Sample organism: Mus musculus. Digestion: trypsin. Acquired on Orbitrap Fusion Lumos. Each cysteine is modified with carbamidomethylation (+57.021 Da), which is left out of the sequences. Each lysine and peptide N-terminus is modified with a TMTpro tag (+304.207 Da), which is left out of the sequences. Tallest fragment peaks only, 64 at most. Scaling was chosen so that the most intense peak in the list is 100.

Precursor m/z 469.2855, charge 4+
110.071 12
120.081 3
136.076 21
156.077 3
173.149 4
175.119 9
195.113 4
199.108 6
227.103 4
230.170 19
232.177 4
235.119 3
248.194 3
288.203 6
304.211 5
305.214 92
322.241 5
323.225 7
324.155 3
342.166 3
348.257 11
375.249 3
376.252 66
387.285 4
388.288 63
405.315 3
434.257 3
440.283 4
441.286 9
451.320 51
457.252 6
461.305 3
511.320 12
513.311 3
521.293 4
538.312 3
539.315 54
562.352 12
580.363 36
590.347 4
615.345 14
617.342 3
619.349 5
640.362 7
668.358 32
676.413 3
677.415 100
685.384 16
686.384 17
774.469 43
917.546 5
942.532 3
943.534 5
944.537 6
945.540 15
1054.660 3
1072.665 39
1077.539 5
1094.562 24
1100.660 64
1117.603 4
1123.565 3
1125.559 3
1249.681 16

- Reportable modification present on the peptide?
  No reportable modification.

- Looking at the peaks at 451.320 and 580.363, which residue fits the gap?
  For a gap of 129.043, the match is glutamate (E), with residue mass 129.043.

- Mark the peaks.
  [(451.320, "y(1) +K"), (580.363, "y(2) +E"), (677.415, "y(3) +P"), (774.469, "y(4) +P"), (376.252, "b(1) +A"), (539.315, "b(2) +Y"), (668.358, "b(3) +E"), (1100.660, "b(4) +K"), (562.352, "y(2)-H2O"), (348.257, "a(1)"), (511.320, "a(2)"), (640.362, "a(3)"), (1072.665, "a(4)"), (195.113, "int. PP"), (199.108, "int. PE-CO"), (227.103, "int. PE"), (324.155, "int. PPE"), (136.076, "imm(Y)"), (305.214, "whole tag")]

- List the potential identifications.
  AYEKPPEK [0.99]

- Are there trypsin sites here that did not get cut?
  None were missed.

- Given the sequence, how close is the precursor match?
  The calculated m/z is 469.2855, so the error is -0.1 ppm.

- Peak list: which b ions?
  b1, b2, b3 and b4.

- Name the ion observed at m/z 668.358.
  Ion: b(3). m/z: 668.358. Corresponds to the first 3 residues (AYE), charge 1+.